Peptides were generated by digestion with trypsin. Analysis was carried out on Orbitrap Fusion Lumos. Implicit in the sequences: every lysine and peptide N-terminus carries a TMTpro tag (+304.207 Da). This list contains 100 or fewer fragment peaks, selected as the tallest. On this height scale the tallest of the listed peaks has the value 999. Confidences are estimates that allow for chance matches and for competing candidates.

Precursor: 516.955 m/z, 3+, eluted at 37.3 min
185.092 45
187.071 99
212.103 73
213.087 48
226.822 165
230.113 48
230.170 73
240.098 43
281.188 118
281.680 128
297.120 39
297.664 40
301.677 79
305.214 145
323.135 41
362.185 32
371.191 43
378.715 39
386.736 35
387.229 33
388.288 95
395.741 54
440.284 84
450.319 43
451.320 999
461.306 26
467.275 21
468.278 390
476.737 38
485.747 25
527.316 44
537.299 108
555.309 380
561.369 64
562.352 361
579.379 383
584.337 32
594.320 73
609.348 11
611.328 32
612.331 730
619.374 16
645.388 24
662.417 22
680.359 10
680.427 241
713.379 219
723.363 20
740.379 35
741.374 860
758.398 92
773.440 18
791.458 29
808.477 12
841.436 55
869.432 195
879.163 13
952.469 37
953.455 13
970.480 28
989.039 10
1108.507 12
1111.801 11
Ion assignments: 451.32 y1 +K, 579.38 y2 +Q, 680.43 y3 +T, 808.48 y4 +Q, 468.28 b1 +Y, 555.31 b2 +S, 612.33 b3 +G, 741.37 b4 +E, 869.43 b5 +Q, 970.48 b6 +T, 561.37 y2-18, 562.35 y2-17, 281.68 y2-17^2, 662.42 y3-18, 791.46 y4-17, 395.74 y4-18^2, 537.30 b2-18, 594.32 b3-18, 723.36 b4-18, 952.47 b6-18, 953.46 b6-17, 440.28 a1, 527.32 a2, 584.34 a3, 713.38 a4, 841.44 a5, 187.07 internal-GE, 212.10 internal-QT-18, 230.11 internal-QT, 305.21 whole tag
Match: YSGEQTQK (0.99)
Molecular formula: C55[13C]14H111N13[15N]4O22
Theoretical neutral mass: 1547.8441 Da
Explained intensity: 81%
Cleavages seen: 7 of 7
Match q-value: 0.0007
Order not fixed by the main ion series: none